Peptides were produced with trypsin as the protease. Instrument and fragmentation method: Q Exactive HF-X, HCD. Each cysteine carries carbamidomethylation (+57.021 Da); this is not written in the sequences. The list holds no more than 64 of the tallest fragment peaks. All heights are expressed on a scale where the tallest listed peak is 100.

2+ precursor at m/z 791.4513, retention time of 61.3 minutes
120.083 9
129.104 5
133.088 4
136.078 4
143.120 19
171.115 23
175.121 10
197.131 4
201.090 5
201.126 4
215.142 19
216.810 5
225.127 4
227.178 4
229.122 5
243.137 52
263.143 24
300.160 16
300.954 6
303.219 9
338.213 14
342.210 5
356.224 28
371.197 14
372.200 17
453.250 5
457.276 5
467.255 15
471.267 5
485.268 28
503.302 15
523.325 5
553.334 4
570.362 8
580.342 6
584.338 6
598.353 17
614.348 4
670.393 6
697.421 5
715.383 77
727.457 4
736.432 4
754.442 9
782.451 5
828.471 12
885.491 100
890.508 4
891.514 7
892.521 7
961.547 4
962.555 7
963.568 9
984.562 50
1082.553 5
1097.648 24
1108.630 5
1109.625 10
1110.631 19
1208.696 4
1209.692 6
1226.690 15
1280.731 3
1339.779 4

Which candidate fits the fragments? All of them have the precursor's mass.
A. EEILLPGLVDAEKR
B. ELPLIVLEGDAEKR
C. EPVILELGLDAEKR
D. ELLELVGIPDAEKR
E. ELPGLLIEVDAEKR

D = ELLELVGIPDAEKR. Matched b and y ions: 7 for A, 6 for B, 3 for C, 17 for D and 6 for E.

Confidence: 0.90
Interpreted peaks: 175.12 = y1, 303.22 = y2, 503.30 = y4, 715.38 = y6, 828.47 = y7, 885.49 = y8, 984.56 = y9, 1097.65 = y10, 1226.69 = y11, 1339.78 = y12, 670.39 = y12 2+, 243.14 = b2, 356.22 = b3, 485.27 = b4, 598.35 = b5, 697.42 = b6, 754.44 = b7, 225.13 = b2-H2O, 338.21 = b3-H2O, 467.26 = b4-H2O, 580.34 = b5-H2O, 736.43 = b7-H2O, 215.14 = a2, 457.28 = a4, 570.36 = a5, 782.45 = precursor-H2O 2+, 143.12 = internal GI-CO, 171.12 = internal GI, 201.09 = internal AE, 227.18 = internal LL, 342.21 = internal ELV